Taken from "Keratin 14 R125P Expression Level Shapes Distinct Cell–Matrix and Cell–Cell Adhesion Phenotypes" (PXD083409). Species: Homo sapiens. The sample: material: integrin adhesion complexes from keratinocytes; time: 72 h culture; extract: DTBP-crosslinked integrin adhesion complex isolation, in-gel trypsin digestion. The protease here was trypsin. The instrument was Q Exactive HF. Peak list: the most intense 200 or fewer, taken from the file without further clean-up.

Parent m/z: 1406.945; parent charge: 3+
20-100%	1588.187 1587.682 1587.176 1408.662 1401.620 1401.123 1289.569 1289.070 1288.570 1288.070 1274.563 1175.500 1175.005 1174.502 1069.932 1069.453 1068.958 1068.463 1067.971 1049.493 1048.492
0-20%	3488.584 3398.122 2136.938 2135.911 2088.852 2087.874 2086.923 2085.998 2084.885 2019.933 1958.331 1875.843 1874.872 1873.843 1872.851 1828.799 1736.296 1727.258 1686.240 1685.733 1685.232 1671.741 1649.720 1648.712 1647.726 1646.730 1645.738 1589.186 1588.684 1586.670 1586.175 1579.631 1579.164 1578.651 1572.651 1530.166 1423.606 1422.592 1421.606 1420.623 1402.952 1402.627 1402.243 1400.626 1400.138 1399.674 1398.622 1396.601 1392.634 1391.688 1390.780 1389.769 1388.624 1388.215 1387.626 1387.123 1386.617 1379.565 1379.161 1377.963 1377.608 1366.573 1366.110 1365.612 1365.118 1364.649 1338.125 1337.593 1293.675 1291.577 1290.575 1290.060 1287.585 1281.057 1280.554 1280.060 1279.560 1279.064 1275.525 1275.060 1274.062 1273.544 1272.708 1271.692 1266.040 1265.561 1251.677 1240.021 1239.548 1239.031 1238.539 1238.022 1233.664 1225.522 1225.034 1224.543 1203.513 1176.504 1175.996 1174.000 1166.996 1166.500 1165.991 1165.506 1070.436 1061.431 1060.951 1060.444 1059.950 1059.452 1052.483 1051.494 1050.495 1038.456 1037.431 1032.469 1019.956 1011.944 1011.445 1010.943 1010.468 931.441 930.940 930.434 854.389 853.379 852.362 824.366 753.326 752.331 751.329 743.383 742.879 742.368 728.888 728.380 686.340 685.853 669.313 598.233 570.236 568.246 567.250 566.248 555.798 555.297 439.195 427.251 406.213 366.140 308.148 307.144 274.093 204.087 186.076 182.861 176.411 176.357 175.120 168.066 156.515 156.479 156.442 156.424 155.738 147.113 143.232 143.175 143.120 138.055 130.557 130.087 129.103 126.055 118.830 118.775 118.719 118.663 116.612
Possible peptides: {"NRRPGASIQETC(+57.02)ISC(+57.02)EC(+57.02)DPDGAVPGAPC(+57.02)DPVTGQC(+57.02)VC(+57.02)K": "90%"}
Molecular formula: C167H272N54O62S6
Calculated monoisotopic mass: 4217.8115 Da
Matched intensity: 42%
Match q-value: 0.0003
Protein: Laminin subunit beta-3 (LAMB3, Q13751)
Position in protein: 365-402
Taxon: Homo sapiens
Neutral mass: 4217.813 Da
Residues whose order the peaks leave open: N1-R3, P4-E10, T11-I13, S14-E16, C17-D18, P19-D20, G21-A22, P24-A26, P27-D29, P30-V31, G33-Q34
Fragment annotation:
- 147.113: y_1
- 307.144: y_2
- 406.213: y_3
- 566.248: y_4
- 751.329: y_6
- 852.362: y_7
- 1048.492: y_9
- 1420.623: y_12
- 1645.738: y_15
- 1872.851: y_18
- 2084.885: y_20
- 427.251: b_3
- 555.297: b_10 2+
- 742.368: b_13 2+
- 930.434: b_16 2+
- 1067.971: b_18 2+
- 1174.000: b_20 2+
- 1238.022: b_22 2+
- 1287.585: b_23 2+
- 1400.138: b_26 2+
- 1586.175: b_29 2+
- 129.103: y_1-H2O
- 130.087: y_1-NH3
- 1059.452: b_18-NH3 2+
- 1165.506: b_20-NH3 2+
- 1279.064: b_23-NH3 2+
- 598.233: PGAPC(+57.02)D internal
- 308.148: y_2 isotope
- 555.798: b_10 2+ isotope
- 567.250: y_4 isotope
- 752.331: y_6 isotope
- 930.940: b_16 2+ isotope
- 931.441: b_16 2+ 2nd isotope
- 1049.493: y_9 isotope
- 1050.495: y_9 2nd isotope
- 1051.494: y_9 3rd isotope
- 1059.950: b_18-NH3 2+ isotope
- 1060.444: b_18-NH3 2+ 2nd isotope
- 1060.951: b_18-NH3 2+ 3rd isotope
- 1068.463: b_18 2+ isotope
- 1068.958: b_18 2+ 2nd isotope
- 1069.453: b_18 2+ 3rd isotope
- 1174.502: b_20 2+ isotope
- 1175.005: b_20 2+ 2nd isotope
- 1175.500: b_20 2+ 3rd isotope
- 1279.560: b_23-NH3 2+ isotope
- 1280.060: b_23-NH3 2+ 2nd isotope
- 1280.554: b_23-NH3 2+ 3rd isotope
- 1646.730: y_15 isotope
- 1647.726: y_15 2nd isotope
- 1873.843: y_18 isotope